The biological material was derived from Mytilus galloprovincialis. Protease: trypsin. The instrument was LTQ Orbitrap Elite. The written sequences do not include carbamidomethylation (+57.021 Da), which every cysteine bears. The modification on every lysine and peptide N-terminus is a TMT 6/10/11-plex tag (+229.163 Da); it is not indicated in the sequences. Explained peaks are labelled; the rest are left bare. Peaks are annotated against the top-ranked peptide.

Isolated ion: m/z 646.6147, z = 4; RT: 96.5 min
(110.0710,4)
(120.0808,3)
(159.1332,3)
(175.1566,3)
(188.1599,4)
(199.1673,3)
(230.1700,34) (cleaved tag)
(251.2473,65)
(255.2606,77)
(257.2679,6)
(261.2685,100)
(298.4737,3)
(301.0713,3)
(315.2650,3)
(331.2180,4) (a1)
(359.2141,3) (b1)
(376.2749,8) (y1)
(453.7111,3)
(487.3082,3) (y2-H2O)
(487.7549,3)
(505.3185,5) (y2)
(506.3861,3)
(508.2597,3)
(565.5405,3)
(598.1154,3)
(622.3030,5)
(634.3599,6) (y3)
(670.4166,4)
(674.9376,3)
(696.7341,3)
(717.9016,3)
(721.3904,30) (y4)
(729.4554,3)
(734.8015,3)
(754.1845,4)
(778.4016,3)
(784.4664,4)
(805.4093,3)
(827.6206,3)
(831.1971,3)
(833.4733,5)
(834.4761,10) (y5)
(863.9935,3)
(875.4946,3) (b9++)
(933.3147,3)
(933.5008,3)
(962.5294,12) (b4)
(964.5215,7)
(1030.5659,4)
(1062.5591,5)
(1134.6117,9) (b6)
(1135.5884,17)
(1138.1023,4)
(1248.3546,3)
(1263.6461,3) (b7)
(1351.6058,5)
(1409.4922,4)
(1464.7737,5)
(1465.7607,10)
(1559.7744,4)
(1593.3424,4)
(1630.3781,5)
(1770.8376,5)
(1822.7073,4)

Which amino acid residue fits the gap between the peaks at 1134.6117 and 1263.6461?
Subtraction gives 129.0344, which matches the residue mass of glutamate (E) (129.0426).

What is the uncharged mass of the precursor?
Applying (m/z − 1.00728) × 4 yields 2582.430 Da.

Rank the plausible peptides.
EKMDATEKELSEEK
Chance of being right: 99%

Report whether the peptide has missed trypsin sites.
The peptide has 2, after K2 and K8.

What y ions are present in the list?
y1, y2, y3, y4 and y5.

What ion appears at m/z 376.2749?
The ion observed at m/z 376.2749 is y1. It represents the last residue (K), charge 1+.